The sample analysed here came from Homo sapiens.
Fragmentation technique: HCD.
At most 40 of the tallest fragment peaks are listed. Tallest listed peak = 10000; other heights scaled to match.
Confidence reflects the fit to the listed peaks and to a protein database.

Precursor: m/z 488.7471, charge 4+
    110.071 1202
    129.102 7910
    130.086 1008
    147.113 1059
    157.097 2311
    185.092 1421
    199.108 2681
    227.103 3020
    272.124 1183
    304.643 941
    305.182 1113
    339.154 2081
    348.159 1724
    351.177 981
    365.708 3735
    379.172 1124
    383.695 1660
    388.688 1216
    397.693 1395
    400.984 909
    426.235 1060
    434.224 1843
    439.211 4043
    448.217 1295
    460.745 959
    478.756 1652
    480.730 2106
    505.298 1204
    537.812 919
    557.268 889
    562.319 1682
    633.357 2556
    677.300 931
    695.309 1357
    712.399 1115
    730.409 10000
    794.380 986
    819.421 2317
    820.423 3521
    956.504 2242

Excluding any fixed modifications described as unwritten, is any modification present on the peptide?
The answer is no.

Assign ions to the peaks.
147.113: y1
305.182: y3
434.224: y4
562.319: y5
633.357: y6
730.409: y7
365.708: y7(2+)
956.504: y9
478.756: y9(2+)
185.092: b2
379.172: b4
304.643: b6(2+)
695.309: b7
348.159: b7(2+)
794.380: b8
397.693: b8(2+)
448.217: b9(2+)
129.102: y1-H2O
130.086: y1-NH3
712.399: y7-H2O
677.300: b7-H2O
339.154: b7-H2O(2+)
388.688: b8-H2O(2+)
439.211: b9-H2O(2+)
157.097: a2
351.177: a4
199.108: internal TP
227.103: internal PE
426.235: internal EPAK
110.071: H immonium

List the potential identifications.
PSGHTQSVTTPEPAKEGTK, secure

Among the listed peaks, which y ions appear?
y1, y3, y4, y5, y6, y7 and y9.

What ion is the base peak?
That's y7 at m/z 730.409, in other words the last 7 residues (PAKEGTK), charge 1+.

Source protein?
Breast carcinoma-amplified sequence 1 (BCAS1, O75363), residues 345 to 363.